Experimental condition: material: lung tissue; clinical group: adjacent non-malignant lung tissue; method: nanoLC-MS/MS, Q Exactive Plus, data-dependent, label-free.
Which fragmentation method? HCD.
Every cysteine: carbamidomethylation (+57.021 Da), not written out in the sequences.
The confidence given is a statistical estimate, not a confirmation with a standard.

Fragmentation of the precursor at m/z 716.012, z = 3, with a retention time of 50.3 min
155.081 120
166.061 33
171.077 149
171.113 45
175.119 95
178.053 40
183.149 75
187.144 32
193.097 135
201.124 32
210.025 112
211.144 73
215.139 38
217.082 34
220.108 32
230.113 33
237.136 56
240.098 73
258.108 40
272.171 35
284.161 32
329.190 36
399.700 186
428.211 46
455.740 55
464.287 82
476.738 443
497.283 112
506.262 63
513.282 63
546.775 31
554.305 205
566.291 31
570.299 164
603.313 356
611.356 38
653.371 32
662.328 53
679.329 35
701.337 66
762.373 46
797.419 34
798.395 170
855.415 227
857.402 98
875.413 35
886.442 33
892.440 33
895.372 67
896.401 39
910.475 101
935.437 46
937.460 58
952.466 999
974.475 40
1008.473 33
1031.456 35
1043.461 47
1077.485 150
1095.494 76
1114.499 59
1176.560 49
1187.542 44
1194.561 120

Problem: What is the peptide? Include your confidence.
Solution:
  GYDEKSTGGISVPGPMGPSGPR	confident, 99%

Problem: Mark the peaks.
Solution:
ion	m/z
y1	175.119
y2	272.171
y3	329.190
y5	513.282
y6	570.299
y7	701.337
y8	798.395
y8++	399.700
y9	855.415
y9++	428.211
y10	952.466
y10++	476.738
b9	895.372
b10	1008.473
b11	1095.494
b12	1194.561
y10-NH3	935.437
b11-H2O	1077.485
b12-H2O	1176.560
b18-NH3++	857.402
a2	193.097
PG internal	155.081
GI internal	171.113
IS internal	201.124
SVP internal	284.161

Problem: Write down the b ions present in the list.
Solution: b9, b10, b11 and b12.